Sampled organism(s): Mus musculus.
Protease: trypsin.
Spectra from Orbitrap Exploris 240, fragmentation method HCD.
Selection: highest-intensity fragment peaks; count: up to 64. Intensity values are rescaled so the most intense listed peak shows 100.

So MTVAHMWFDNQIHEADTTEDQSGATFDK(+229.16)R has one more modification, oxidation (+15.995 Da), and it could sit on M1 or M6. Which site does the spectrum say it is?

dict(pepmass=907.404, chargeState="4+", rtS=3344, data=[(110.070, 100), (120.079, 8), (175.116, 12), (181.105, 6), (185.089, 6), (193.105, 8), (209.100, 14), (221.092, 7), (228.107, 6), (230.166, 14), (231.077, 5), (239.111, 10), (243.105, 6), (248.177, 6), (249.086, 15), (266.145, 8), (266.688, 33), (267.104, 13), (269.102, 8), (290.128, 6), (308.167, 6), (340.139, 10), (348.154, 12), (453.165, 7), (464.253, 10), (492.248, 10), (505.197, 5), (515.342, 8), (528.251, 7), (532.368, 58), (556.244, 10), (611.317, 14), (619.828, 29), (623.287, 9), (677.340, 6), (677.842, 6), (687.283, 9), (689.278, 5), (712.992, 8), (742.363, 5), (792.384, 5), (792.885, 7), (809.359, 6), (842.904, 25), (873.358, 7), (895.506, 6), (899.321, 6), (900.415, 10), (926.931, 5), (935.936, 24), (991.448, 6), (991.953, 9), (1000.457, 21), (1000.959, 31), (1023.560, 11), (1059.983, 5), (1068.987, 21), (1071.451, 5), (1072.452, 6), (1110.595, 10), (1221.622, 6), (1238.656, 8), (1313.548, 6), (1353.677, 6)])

When tested against b2 at 249.086, b3 at 348.154 and b5 at 556.244, the placement at M1 holds and the placement at M6 does not. With the modification at M1, the peptide reads M(+15.99)TVAHMWFDNQIHEADTTEDQSGATFDK(+229.16)R.

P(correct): 99%
Fragment ions:
  175.116 y1
  532.368 y2
  266.688 y2++
  895.506 y5
  1023.560 y7
  1110.595 y8
  1238.656 y9
  619.828 y9++
  1353.677 y10
  677.340 y10++
  792.384 y12++
  842.904 y13++
  900.415 y14++
  935.936 y15++
  1000.457 y16++
  1068.987 y17++
  712.992 y17+++
  249.086 b2
  348.154 b3
  556.244 b5
  687.283 b6
  873.358 b7
  689.278 b11++
  515.342 y2-NH3
  1221.622 y9-NH3
  611.317 y9-NH3++
  926.931 y15-H2O++
  991.448 y16-H2O++
  991.953 y16-NH3++
  1059.983 y17-H2O++
  185.089 b2-CH4SO
  231.077 b2-H2O
  492.248 b5-CH4SO
  623.287 b6-CH4SO
  809.359 b7-CH4SO
  1071.451 b9-CH4SO
  1313.548 b11-CH4SO
  221.092 a2
  528.251 a5
  181.105 internal-AH-CO
  209.100 internal-AH
  239.111 internal-HE-CO
  243.105 internal-NQ
  267.104 internal-HE
  269.102 internal-HM
  308.167 internal-VAH
  340.139 internal-AHM
  453.165 internal-HEAD
  505.197 internal-FDNQ
  110.070 imm H
  120.079 imm F
  230.166 cleaved tag
  677.842 y10++ isotope
  792.885 y12++ isotope
  1000.959 y16++ isotope
  1072.452 b9-CH4SO isotope